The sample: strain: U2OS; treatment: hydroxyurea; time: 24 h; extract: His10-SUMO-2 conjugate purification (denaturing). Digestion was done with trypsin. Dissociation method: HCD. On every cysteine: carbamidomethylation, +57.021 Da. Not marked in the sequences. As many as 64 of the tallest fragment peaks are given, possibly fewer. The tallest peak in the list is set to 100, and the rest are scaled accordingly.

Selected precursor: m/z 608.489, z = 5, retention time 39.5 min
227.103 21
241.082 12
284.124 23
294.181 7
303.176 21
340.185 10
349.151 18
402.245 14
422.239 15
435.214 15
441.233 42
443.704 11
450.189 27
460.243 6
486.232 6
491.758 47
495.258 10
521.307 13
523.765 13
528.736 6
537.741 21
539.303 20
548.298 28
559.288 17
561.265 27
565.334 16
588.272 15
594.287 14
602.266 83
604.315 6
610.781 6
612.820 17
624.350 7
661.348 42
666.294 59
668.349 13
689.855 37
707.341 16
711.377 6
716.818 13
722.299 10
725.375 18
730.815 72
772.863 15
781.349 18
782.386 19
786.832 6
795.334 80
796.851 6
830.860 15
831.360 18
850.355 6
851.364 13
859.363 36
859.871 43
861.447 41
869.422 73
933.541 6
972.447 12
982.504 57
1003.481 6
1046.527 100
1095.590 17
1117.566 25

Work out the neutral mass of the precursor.
From (m/z − 1.00728) × 5 we get 3037.409 Da.

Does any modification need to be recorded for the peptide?
No modifications to list.

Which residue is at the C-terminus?
Arginine (R).

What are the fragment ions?
y3 at 303.176; y4 at 402.245; y5 at 539.303; y6 at 668.349; y7 at 782.386; y8 at 869.422; y8++ at 435.214; y9 at 982.504; y9++ at 491.758; y10 at 1095.590; y10++ at 548.298; y11++ at 612.820; y12++ at 661.348; y12+++ at 441.233; y13++ at 689.855; y13+++ at 460.243; y14++ at 725.375; b4 at 486.232; b7++ at 443.704; b9++ at 537.741; b10++ at 602.266; b11++ at 666.294; b12++ at 730.815; b13++ at 795.334; b14++ at 830.860; b15++ at 859.363; b9-H2O++ at 528.736; b12-NH3++ at 722.299; b13-NH3++ at 786.832; b15-H2O++ at 850.355; internal-PE at 227.103; internal-GPE at 284.124; internal-PEI at 340.185; b14++ M+1 at 831.360; b15++ M+1 at 859.871

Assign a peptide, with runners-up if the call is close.
1. REAEERDSTEQEEAGPEILSNEHVGAR (99%)

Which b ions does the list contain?
b4, b7, b9, b10, b11, b12, b13, b14 and b15.

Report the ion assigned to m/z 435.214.
Peak at m/z 435.214, assigned y8++: the last 8 residues (SNEHVGAR), charge 2+.

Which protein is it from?
Zinc finger E-box-binding homeobox 1 (ZEB1, P37275), residues 988 to 1014.